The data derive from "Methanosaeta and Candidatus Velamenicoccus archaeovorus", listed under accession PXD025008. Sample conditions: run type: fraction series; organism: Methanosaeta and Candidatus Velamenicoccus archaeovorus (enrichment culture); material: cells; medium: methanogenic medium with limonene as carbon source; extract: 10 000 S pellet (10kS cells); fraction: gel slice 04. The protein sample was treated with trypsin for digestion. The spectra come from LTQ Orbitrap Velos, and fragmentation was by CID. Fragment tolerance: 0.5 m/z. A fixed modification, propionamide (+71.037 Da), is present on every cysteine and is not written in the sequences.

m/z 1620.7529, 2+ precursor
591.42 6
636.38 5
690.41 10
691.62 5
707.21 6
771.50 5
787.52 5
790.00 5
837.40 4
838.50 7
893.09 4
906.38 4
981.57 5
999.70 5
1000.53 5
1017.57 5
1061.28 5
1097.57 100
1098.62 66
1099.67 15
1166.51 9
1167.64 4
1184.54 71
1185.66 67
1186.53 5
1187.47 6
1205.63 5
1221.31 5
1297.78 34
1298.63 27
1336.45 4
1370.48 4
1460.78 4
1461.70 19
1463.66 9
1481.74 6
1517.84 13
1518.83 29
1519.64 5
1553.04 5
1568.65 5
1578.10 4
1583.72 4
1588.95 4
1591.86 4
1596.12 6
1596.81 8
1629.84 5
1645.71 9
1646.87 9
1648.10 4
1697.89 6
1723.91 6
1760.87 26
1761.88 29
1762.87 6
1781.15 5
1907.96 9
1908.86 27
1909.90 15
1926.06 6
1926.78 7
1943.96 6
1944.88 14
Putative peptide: STATTLDVVEGMQFDQGYLSPYFVTDAER - almost certain, 99%
Monoisotopic mass: 3239.4969 Da
Error: -1.7 ppm
Measured neutral mass: 3239.491 Da
Labelled peaks: 591.42: y5, 837.40: y7, 1097.57: y9, 1184.54: y10, 1297.78: y11, 1460.78: y12, 1517.84: y13, 1645.71: y14, 1760.87: y15, 1907.96: y16, 1017.57: b10, 1205.63: b12, 1723.91: b16, 1943.96: b18, 1166.51: y10-H2O, 771.50: b8-H2O, 999.70: b10-H2O, 1187.47: b12-H2O, 1463.66: b14-NH3, 1926.06: b18-H2O, 690.41: y6 or b7, 1098.62: y9 13C, 1185.66: y10 13C, 1298.63: y11 13C, 1646.87: y14 13C, 1761.88: y15 13C